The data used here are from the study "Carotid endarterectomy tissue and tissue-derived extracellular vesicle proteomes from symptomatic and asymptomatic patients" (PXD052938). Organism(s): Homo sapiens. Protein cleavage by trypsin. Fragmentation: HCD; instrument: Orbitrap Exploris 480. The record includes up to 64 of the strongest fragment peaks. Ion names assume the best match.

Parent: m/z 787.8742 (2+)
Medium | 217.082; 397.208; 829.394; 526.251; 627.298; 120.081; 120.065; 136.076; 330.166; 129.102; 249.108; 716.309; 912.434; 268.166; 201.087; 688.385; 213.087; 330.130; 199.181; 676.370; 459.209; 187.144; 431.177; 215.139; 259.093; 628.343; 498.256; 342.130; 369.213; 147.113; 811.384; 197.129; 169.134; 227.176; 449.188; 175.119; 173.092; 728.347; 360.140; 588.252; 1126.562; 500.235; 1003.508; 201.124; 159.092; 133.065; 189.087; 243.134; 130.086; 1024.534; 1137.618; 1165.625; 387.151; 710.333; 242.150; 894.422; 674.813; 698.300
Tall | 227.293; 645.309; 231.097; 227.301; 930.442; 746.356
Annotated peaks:
y1: 120.065
y2: 249.108
y4: 449.188
y6: 645.309
y7: 746.356
b2: 217.082
b3: 330.166
b4: 459.209
b5: 588.252
b6: 716.309
b7: 829.394
b8: 930.442
b10: 1126.562
y2-H2O: 231.097
y3-H2O: 360.140
y4-H2O: 431.177
y6-H2O: 627.298
y7-H2O: 728.347
b6-H2O: 698.300
b7-H2O: 811.384
b8-H2O: 912.434
a2: 189.087
int(PV-CO): 169.134
int(AE-CO): 173.092
int(LT-CO): 187.144
int(PV): 197.129
int(AE): 201.087
int(LT): 215.139
int(QL): 242.150
int(EL): 243.134
int(EE): 259.093
int(PVA): 268.166
int(AEE): 330.130
int(TPVA): 369.213
int(EEQ): 387.151
int(PVAE): 397.208
int(LEEQ): 500.235
int(PVAEE): 526.251
What it could be: {"SELEEQLTPVAEET": 0.99}
Formula: C66H107N15O29 | Calculated mass: 1573.7359 Da | Source protein: Apolipoprotein E (APOE, P02649) | Protein positions: 94-107 | Neutral mass: 1573.734 Da | Specificity: one end was not made by the enzyme | Residues whose order the peaks leave open: S1-E2, P9-V10, A11-E12